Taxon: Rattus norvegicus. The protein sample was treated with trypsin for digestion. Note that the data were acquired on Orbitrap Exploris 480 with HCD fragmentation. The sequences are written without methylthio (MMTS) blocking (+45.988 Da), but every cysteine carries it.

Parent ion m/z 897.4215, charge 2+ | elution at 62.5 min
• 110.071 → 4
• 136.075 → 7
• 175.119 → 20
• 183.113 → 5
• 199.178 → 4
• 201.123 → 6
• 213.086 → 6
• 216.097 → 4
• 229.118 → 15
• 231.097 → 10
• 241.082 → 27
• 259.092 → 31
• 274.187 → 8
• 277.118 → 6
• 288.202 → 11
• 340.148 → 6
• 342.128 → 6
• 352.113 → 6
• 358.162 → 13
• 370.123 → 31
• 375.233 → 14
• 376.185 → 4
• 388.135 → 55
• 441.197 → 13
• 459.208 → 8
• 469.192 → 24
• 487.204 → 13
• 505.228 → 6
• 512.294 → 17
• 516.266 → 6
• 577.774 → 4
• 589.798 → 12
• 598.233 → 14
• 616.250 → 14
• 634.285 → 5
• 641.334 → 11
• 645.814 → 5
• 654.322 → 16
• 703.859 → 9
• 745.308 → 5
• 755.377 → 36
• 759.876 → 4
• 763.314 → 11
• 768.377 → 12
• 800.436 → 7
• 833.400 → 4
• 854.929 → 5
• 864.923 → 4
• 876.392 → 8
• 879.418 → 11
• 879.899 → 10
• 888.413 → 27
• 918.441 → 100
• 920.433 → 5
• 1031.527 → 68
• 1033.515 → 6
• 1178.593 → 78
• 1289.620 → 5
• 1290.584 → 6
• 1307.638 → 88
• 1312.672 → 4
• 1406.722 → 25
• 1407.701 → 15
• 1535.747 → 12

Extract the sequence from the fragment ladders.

The neutral mass is 1792.828 Da for the 2+ precursor at m/z 897.4215.

Starting from water plus a proton (19.018), the y series reads from the C-terminus:
y1 175.119: +156.101 = R
y2 274.187: +99.068 = V
y3 375.233: +101.046 = T
y4 512.294: +137.061 = H
y5 641.334: +129.040 = E
y6 755.377: +114.043 = N
y7 918.441: +163.064 = Y
y8 1031.527: +113.086 = L/I
y9 1178.593: +147.066 = F
y10 1307.638: +129.045 = E
y12 1535.747: +228.109 = maybe D + L/I, or E + V, or M + P; order not shown
Final y -> MH+: 258.09 = tentatively E + E

From the N-terminus, the b series, with one proton (1.007) as its origin:
b2 259.092: +258.085 = tentatively E + E
b3 388.135: +129.043 = E
b4 487.204: +99.069 = V
b5 616.250: +129.046 = E
b6 763.314: +147.064 = F
b7 876.392: +113.078 = L/I

That gives (258.085 Da)EVEFLYNEHTVR; these steps do not settle the rest. L stands for leucine or isoleucine, which have the same mass.

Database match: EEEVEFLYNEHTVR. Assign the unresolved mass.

258.085: EE, 258.085 by calculation
Peptide mass: 1792.827 Da (calculated).

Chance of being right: 0.99
Peaks accounted for:
175.119 → y1
274.187 → y2
375.233 → y3
512.294 → y4
641.334 → y5
755.377 → y6
918.441 → y7
1031.527 → y8
516.266 → y8^2
1178.593 → y9
589.798 → y9^2
1307.638 → y10
654.322 → y10^2
703.859 → y11^2
1535.747 → y12
768.377 → y12^2
259.092 → b2
388.135 → b3
487.204 → b4
616.250 → b5
763.314 → b6
876.392 → b7
1289.620 → y10-H2O
645.814 → y10-NH3^2
241.082 → b2-H2O
370.123 → b3-H2O
469.192 → b4-H2O
598.233 → b5-H2O
745.308 → b6-H2O
231.097 → a2
459.208 → a4
888.413 → prec-H2O^2
183.113 → TV-H2O internal
201.123 → TV internal
229.118 → EV internal
277.118 → EF internal
340.148 → EEV-H2O internal
358.162 → EEV internal
376.185 → VEF internal
505.228 → EVEF internal
110.071 → imm H
136.075 → imm Y